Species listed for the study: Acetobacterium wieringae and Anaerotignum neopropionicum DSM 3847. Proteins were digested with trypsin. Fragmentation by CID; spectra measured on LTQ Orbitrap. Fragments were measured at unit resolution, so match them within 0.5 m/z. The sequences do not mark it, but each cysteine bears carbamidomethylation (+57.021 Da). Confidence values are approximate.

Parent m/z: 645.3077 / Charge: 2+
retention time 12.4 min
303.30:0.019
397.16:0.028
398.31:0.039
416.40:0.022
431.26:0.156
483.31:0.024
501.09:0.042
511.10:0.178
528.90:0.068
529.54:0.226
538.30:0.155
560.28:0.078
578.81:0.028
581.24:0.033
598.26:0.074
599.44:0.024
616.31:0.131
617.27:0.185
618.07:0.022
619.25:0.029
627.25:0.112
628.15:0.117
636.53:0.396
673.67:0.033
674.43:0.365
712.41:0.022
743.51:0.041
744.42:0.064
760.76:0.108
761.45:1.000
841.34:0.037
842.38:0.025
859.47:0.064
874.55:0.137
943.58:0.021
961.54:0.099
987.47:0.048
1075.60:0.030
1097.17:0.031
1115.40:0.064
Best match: DVNSLSGGEQQR (confidence 99%)
Modifications: none | Formula: C50H84N18O22 | Monoisotopic mass: 1288.6008 Da | Precursor error: +0.1 ppm | Neutral mass: 1288.601 Da | Order not shown by the fragments: D1-V2
What each peak is:
303.30:0.019 (y2)
397.16:0.028 (?)
398.31:0.039 (b4-H2O)
416.40:0.022 (b4)
431.26:0.156 (y3)
483.31:0.024 (?)
501.09:0.042 (?)
511.10:0.178 (b5-H2O)
528.90:0.068 (?)
529.54:0.226 (y10-H2O²⁺ or b5)
538.30:0.155 (y10²⁺)
560.28:0.078 (y4)
578.81:0.028 (?)
581.24:0.033 (?)
598.26:0.074 (b6-H2O)
599.44:0.024 (?)
616.31:0.131 (b6)
617.27:0.185 (y5)
618.07:0.022 (?)
619.25:0.029 (?)
627.25:0.112 (?)
628.15:0.117 (?)
636.53:0.396 (precursor-H2O²⁺)
673.67:0.033 (?)
674.43:0.365 (y6)
712.41:0.022 (b8-H2O)
743.51:0.041 (y7-H2O)
744.42:0.064 (y7-NH3)
760.76:0.108 (?)
761.45:1.000 (y7)
841.34:0.037 (b9-H2O)
842.38:0.025 (?)
859.47:0.064 (b9)
874.55:0.137 (y8)
943.58:0.021 (y9-H2O)
961.54:0.099 (y9)
987.47:0.048 (b10)
1075.60:0.030 (y10)
1097.17:0.031 (?)
1115.40:0.064 (b11)